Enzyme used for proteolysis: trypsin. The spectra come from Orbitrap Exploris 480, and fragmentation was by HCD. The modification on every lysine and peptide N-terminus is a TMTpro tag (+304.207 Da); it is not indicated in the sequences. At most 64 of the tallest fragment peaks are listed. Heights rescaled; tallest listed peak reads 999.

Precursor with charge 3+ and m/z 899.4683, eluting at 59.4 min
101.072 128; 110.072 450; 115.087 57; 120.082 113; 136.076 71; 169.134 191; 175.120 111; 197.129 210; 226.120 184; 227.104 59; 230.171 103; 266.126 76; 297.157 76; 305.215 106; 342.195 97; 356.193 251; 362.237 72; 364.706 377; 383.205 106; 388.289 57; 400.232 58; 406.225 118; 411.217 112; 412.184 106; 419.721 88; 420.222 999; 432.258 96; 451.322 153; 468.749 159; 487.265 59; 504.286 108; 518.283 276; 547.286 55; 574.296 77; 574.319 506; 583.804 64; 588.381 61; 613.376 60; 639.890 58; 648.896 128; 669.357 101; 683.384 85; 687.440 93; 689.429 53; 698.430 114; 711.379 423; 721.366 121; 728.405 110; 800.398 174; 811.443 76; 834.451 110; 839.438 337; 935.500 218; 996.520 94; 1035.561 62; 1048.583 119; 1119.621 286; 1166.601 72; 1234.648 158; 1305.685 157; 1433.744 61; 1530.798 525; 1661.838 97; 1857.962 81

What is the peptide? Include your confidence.
GPDHQPVMPQADALTLFSSPQR
ID confidence: high

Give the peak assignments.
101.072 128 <Imm-Q>; 110.072 450 <Imm-H>; 115.087 57 <none>; 120.082 113 <Imm-F>; 136.076 71 <none>; 169.134 191 <int PV-28>; 175.120 111 <y1>; 197.129 210 <int PV>; 226.120 184 <int QP>; 227.104 59 <none>; 230.171 103 <none>; 266.126 76 <int HQ>; 297.157 76 <int PQA>; 305.215 106 <tag ion>; 342.195 97 <none>; 356.193 251 <b4(2+)>; 362.237 72 <b1>; 364.706 377 <none>; 383.205 106 <y3-17>; 388.289 57 <none>; 400.232 58 <y3>; 406.225 118 <none>; 411.217 112 <b5-18(2+)>; 412.184 106 <int PQAD>; 419.721 88 <none>; 420.222 999 <b5(2+)>; 432.258 96 <none>; 451.322 153 <none>; 468.749 159 <b6(2+)>; 487.265 59 <y4>; 504.286 108 <none>; 518.283 276 <b7(2+)>; 547.286 55 <none>; 574.296 77 <y5>; 574.319 506 <b3>; 583.804 64 <b8(2+)>; 588.381 61 <none>; 613.376 60 <none>; 639.890 58 <none>; 648.896 128 <none>; 669.357 101 <none>; 683.384 85 <a4>; 687.440 93 <none>; 689.429 53 <none>; 698.430 114 <none>; 711.379 423 <b4>; 721.366 121 <y6>; 728.405 110 <none>; 800.398 174 <none>; 811.443 76 <a5>; 834.451 110 <y7>; 839.438 337 <b5>; 935.500 218 <y8>; 996.520 94 <none>; 1035.561 62 <b7>; 1048.583 119 <y9>; 1119.621 286 <y10>; 1166.601 72 <b8>; 1234.648 158 <y11>; 1305.685 157 <y12>; 1433.744 61 <y13>; 1530.798 525 <y14>; 1661.838 97 <y15>; 1857.962 81 <y17>

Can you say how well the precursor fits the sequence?
m/z (calc) = 899.4644; error = +4.4 ppm.

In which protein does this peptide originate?
Zinc finger CCCH-type antiviral protein 1 (Zc3hav1, Q3UPF5), residues 787 to 808.

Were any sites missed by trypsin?
No missed sites.